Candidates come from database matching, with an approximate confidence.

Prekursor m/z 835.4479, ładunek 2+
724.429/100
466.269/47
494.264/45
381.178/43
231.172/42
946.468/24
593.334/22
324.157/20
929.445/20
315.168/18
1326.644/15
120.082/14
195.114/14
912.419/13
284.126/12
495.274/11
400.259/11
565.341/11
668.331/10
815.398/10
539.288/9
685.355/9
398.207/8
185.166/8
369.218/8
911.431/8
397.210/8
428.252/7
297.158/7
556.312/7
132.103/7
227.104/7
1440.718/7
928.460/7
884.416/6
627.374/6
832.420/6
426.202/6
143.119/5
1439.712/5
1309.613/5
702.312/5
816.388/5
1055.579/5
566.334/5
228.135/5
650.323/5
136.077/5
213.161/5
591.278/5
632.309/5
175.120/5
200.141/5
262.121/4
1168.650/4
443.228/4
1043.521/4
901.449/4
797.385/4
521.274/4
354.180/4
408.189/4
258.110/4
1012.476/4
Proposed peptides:
  LSNLGAEFNPPEGIVI, 99%
Mods: none
Chemical formula: C76H120N18O24
Precursor error: +5.4 ppm
Share of listed intensity explained: 72%
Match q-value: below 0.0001
Stretches of unproven order: L1-N3, G5-A6, P11-G13
Peak annotations:
immonium F	120.082
y1	132.103
int(PP)	195.114
int(NL-CO)	200.141
y2-H2O	213.161
int(PE)	227.104
int(NL)	228.135
y2	231.172
int(GAE)	258.110
int(FN)	262.121
int(PEG)	284.126
b3-H2O	297.158
b3	315.168
int(PPE)	324.157
int(PPEG)	381.178
int(PEGI)	397.210
a4	400.259
b4	428.252
int(PPEGI)	494.264
b6-NH3	539.288
b6	556.312
int(PPEGIV)	593.334
y6	627.374
b7-NH3	668.331
b7	685.355
y7	724.429
b8-NH3	815.398
b8	832.420
b9-H2O	928.460
b9-NH3	929.445
b9	946.468
b10	1043.521
b13-NH3	1309.613
b13	1326.644
b14	1439.712
b14 isotope	1440.718

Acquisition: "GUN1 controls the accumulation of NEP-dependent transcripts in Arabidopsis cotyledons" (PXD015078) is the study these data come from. The sample originates from Arabidopsis thaliana. Experimental condition: strain: Col-0; genotype: wild type; material: seedlings (cotyledons); treatment: lincomycin; time: 6 days after sowing; extract: soluble protein fraction. Proteins were subjected to digestion with trypsin. Source instrument: Q Exactive.